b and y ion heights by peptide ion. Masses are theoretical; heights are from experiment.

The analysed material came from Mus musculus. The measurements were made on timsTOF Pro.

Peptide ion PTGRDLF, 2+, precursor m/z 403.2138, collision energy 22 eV
394.197 250 y3
527.257 199 b5
550.298 238 y4
607.320 304 y5
640.341 289 b6
708.367 999 y6

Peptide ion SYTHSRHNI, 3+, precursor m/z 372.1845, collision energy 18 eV
313.672 316 y5++
352.150 387 b3
382.202 337 y6++
432.725 999 y7++
435.204 296 b7++
492.226 200 b8++
514.257 616 y8++
539.305 229 y4
626.337 641 y5
732.342 125 b6
763.396 46 y6
869.401 50 b7

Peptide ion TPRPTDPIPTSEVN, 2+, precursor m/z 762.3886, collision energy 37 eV
448.204 293 y4
549.251 278 y5
553.309 278 b5
646.304 735 y6
668.336 435 b6
759.388 400 y7
765.389 293 b7
856.441 200 y8
878.473 999 b8
1076.573 300 b10

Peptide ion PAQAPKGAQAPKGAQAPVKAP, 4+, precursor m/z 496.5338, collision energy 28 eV
297.156 672 b3
361.203 566 b8++
368.193 460 b4
414.271 575 y4
460.751 575 b10++
465.246 186 b5
509.277 583 b11++
511.324 451 y5
532.317 999 y11++
567.835 504 y12++
582.361 416 y6
601.836 592 b13++
650.362 292 b7
667.383 601 y14++
701.383 398 b15++
721.399 557 b8
736.902 813 b16++
785.428 628 b17++
808.468 521 y17++
834.963 610 b18++
843.986 566 y18++
849.458 283 b9
920.495 336 b10

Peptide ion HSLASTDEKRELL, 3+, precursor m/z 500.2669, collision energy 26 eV
338.182 551 b3
394.237 999 y6++
409.219 517 b4
451.751 629 y7++
496.251 422 b5
502.275 723 y8++
530.330 508 y4
545.791 603 y9++
581.309 362 y10++
627.807 740 b11++
637.851 637 y11++
658.425 284 y5
681.367 715 y12++
684.349 405 b12++
712.326 431 b7
787.467 508 y6
841.369 241 b8
902.494 491 y7
1090.574 370 y9

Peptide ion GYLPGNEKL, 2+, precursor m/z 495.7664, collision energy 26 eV
334.176 309 b3
389.239 292 y3
503.282 172 y4
560.304 248 y5
657.357 999 y6
770.441 205 y7

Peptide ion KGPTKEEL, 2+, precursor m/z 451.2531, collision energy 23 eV
384.224 90 b4
512.319 162 b5
518.282 61 y4
619.330 127 y5
641.362 374 b6
716.383 652 y6
770.404 197 b7
773.404 999 y7

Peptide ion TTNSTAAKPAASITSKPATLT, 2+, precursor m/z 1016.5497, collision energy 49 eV
502.287 999 y5
576.262 629 b6
630.382 550 y6
647.299 202 b7
717.414 337 y7
775.394 404 b8
818.462 528 y8
943.484 573 b10
1014.521 909 b11
1018.578 281 y10

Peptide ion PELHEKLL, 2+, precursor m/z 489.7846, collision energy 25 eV
340.187 928 b3
373.281 474 y3
477.246 429 b4
502.324 812 y4
606.288 600 b5
639.382 999 y5
734.383 721 b6
752.466 812 y6
847.467 293 b7
881.509 651 y7

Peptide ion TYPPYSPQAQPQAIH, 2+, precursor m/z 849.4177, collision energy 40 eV
459.224 512 b4
565.309 450 y5
693.368 587 y6
709.319 387 b6
764.405 562 y7
806.372 487 b7
934.430 999 b8
989.516 462 y9
1076.548 237 y10

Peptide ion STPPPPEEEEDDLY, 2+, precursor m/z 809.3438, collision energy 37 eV
383.193 428 b4
480.245 999 b5
577.298 583 b6
654.262 476 y5
706.341 143 b7
835.383 809 b8
1093.468 595 b10